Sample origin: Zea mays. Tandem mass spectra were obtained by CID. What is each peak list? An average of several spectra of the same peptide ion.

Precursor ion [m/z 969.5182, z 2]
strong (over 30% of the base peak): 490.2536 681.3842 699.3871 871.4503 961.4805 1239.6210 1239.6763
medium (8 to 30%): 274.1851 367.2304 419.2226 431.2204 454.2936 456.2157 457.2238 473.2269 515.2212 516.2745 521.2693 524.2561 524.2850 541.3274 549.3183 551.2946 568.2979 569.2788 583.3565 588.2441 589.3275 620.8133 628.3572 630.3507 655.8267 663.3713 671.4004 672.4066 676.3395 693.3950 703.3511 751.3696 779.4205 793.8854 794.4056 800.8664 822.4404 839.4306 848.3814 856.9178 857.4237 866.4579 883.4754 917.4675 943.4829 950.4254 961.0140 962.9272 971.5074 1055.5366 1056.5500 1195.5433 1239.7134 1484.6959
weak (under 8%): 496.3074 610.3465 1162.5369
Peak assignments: 274.1851 [y2], 454.2936 [b4], 473.2269 [y4-NH3], 490.2536 [y4], 541.3274 [b5], 589.3275 [y5], 610.3465 [b6-H2O], 628.3572 [b6], 655.8267 [y13++], 671.4004 [a7], 681.3842 [b7-H2O], 699.3871 [b7], 703.3511 [y6], 779.4205 [b8-NH3], 866.4579 [b9-NH3], 871.4503 [y8], 883.4754 [b9], 961.0140 [parent-NH3++], 1055.5366 [y10], 1056.5500 [y10 M+1], 1239.6210 [y12], 1484.6959 [y15]
Possible sequences:
* LLLNSSAPSPSPANVSEVR [99%]
Modifications: none | Share of listed intensity explained: 46% | Order not fixed by the main ion series: L1-N4, P8-S9, P10-S11, P12-A13, S16-E17, V18-R19